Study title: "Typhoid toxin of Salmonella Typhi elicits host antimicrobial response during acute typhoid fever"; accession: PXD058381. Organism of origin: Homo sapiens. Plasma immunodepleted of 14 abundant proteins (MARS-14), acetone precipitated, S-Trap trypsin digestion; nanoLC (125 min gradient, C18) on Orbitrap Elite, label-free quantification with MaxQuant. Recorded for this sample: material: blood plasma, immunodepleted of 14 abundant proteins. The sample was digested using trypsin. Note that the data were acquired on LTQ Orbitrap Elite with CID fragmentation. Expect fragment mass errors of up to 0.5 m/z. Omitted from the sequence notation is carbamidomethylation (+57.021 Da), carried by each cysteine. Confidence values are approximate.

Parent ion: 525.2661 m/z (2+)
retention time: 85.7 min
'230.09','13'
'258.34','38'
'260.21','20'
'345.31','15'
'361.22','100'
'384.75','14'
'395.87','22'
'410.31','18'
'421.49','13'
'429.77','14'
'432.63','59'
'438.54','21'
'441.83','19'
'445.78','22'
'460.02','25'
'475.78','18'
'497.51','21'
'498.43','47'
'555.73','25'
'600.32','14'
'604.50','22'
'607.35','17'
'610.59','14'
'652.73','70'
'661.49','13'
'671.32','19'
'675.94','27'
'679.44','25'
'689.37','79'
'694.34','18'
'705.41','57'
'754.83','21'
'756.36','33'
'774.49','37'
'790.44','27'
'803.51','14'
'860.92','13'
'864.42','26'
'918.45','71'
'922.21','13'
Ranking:
#1 SGLSTGWTQL (99%)
Mods: none; Elemental formula: C46H72N12O16; Calculated monoisotopic mass: 1048.5189 Da; Precursor error: -1.2 ppm; Bond coverage: 5 of 9; Protein's organism: Homo sapiens; Precursor neutral mass: 1048.518 Da; Specificity: one end was not made by the enzyme; Order taken from the database: S1-L3, T5-W7
Annotated peaks: 260.21 -> y2+, 361.22 -> y3+, 705.41 -> y6+, 258.34 -> b3+, 345.31 -> b4+, 689.37 -> b7+, 790.44 -> b8+, 918.45 -> b9+, 671.32 -> b7-H2O+